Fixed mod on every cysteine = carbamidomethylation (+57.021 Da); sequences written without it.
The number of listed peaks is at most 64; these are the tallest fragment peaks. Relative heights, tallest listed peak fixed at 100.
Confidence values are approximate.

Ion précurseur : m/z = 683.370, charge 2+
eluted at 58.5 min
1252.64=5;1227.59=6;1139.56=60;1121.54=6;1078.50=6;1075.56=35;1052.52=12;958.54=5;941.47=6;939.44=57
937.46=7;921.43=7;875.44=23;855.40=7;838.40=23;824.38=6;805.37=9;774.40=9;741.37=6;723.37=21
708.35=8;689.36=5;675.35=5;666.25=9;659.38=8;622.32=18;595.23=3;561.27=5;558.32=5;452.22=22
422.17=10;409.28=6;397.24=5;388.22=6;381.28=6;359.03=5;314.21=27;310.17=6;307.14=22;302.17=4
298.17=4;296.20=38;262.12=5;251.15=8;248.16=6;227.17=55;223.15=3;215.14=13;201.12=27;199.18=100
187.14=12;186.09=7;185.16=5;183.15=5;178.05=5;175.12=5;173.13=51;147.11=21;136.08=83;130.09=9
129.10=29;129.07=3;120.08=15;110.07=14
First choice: ILSITDTGIGM[Oxidation]TK (secure)
Molecular formula: C58H104N14O21S | Calculated mass: 1364.7221 Da | Species: Nasonia vitripennis | Order not shown by the fragments: G8-I9, G10-M11
Interpreted peaks:
  129.10 y1-H2O
  130.09 y1-NH3
  147.11 y1
  173.13 internal LS-CO
  187.14 internal IT-CO
  199.18 a2
  201.12 internal LS
  215.14 internal IT
  227.17 b2
  248.16 y2
  296.20 b3-H2O
  302.17 internal SIT
  314.21 b3
  388.22 y4-CH4SO
  409.28 b4-H2O
  452.22 y4
  558.32 y6-CH4SO
  561.27 y11-H2O++
  622.32 y6
  723.37 y7
  774.40 y8-CH4SO
  838.40 y8
  875.44 y9-CH4SO
  921.43 y9-H2O
  939.44 y9
  1052.52 y10
  1075.56 y11-CH4SO
  1121.54 y11-H2O
  1139.56 y11
  1252.64 y12

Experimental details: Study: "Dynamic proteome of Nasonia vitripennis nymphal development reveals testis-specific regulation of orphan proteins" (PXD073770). The sample under study is from Nasonia vitripennis. Digest: trypsin. What were the spectra measured on? Q Exactive HF.